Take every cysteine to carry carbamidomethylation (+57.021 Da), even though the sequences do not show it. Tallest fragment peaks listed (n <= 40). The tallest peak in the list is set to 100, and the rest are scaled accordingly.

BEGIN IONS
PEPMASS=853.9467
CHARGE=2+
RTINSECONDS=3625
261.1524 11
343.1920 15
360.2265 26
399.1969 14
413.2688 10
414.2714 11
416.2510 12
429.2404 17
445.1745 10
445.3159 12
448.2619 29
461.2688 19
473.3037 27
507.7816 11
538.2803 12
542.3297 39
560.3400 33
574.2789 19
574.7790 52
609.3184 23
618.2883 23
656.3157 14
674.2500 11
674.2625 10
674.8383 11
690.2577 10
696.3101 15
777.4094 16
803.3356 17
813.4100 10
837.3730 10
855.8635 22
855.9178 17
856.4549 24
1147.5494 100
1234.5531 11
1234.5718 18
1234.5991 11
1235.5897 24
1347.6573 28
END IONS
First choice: IFVLSPGTDPAADLYK
Match probability: 0.90
Competing matches: none in contention
Chemical formula: C80H123N17O24
Mass error: -8.1 ppm
Cleavages seen: 7 of 15
Peptide ends: one end was not made by the enzyme
Residues the ladder does not order: I1-F2, P6-D9, P10-A11, D13-K16
Ion assignments:
* 538.2803 = y4
* 609.3184 = y5
* 777.4094 = y7
* 1147.5494 = y11
* 574.2789 = y11++
* 1234.5991 = y12
* 1347.6573 = y13
* 261.1524 = b2
* 360.2265 = b3
* 473.3037 = b4
* 560.3400 = b5
* 542.3297 = b5-H2O
* 445.3159 = a4

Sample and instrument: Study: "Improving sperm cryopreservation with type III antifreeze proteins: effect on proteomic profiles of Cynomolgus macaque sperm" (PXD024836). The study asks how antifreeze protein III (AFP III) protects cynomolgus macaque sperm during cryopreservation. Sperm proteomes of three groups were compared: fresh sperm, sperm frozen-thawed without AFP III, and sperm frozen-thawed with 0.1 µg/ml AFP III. Sample details: organism: Macaca fascicularis; material: sperm. Proteins were proteolysed with trypsin. Instrument used: timsTOF Pro.